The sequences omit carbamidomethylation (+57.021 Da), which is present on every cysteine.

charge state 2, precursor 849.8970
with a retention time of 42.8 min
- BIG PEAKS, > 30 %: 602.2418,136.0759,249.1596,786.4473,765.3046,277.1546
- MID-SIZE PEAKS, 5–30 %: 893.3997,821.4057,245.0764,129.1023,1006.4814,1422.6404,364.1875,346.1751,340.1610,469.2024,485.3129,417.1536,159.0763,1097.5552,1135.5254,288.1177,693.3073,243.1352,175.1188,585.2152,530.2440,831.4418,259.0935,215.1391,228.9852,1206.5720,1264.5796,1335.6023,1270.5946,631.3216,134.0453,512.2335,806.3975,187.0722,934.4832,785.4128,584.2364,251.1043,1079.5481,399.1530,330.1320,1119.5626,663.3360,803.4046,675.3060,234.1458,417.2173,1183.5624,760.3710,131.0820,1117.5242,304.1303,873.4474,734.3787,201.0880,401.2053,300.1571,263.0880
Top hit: LYSAEEIKYPGGQED
How sure: high, 99%
Also possible: none in contention
Chemical formula: C75H111N17O28; Theoretical neutral mass: 1697.7784 Da; Precursor mass error: +0.6 ppm; Cleavages seen: 10 of 14; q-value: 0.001; Precursor neutral mass: 1697.779 Da
Identified fragments: {"602.2418": "y6", "136.0759": "Y immonium", "249.1596": "a2", "765.3046": "y7", "277.1546": "b2", "893.3997": "y8", "245.0764": "y2-H2O", "1006.4814": "y9", "1422.6404": "y13", "364.1875": "b3", "346.1751": "b3-H2O", "340.1610": "PGGQ internal", "469.2024": "PGGQE internal", "159.0763": "SA internal", "1097.5552": "b9", "1135.5254": "y10", "288.1177": "SAE internal", "693.3073": "b6", "243.1352": "EI internal", "585.2152": "y6-NH3", "259.0935": "EE internal", "215.1391": "EI-CO internal", "1264.5796": "y11", "1335.6023": "y12", "134.0453": "y1", "806.3975": "b7", "934.4832": "b8", "584.2364": "y6-H2O", "251.1043": "YS internal", "1079.5481": "b9-H2O", "330.1320": "AEE internal", "675.3060": "b6-H2O", "417.2173": "b4-H2O", "131.0820": "SA-CO internal", "1117.5242": "y10-H2O", "201.0880": "AE internal", "263.0880": "y2"}

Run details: The digestion used trypsin. These are HCD spectra acquired on Orbitrap Exploris 480.